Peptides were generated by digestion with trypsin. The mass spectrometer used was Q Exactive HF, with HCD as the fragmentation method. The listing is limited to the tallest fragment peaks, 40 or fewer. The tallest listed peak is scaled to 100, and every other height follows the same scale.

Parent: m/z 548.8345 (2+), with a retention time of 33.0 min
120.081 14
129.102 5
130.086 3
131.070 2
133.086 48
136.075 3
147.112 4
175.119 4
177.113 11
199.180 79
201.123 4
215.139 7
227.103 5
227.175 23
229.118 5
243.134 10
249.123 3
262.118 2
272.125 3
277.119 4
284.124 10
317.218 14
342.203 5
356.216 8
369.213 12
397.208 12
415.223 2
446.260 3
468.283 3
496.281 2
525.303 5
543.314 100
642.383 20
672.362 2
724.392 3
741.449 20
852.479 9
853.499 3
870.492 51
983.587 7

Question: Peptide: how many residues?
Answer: Number of residues: 10.

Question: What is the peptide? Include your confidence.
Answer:
1. IIEVVPEGLK	confident

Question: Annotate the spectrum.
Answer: y1-18 = 129.102, y1-17 = 130.086, y1 = 147.112, a2 = 199.180, internal EV-28 = 201.123, internal IE-28 = 215.139, internal PE = 227.103, b2 = 227.175, internal EV = 229.118, internal IE = 243.134, internal PEG = 284.124, y3 = 317.218, internal IEV = 342.203, b3 = 356.216, internal PEGL = 397.208, y4 = 446.260, y5-18 = 525.303, y5 = 543.314, y6 = 642.383, y7 = 741.449, y8-18 = 852.479, y8 = 870.492, y9 = 983.587

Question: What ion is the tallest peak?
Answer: mz=543.314; ion=y5; description=the last 5 residues (PEGLK), charge 1+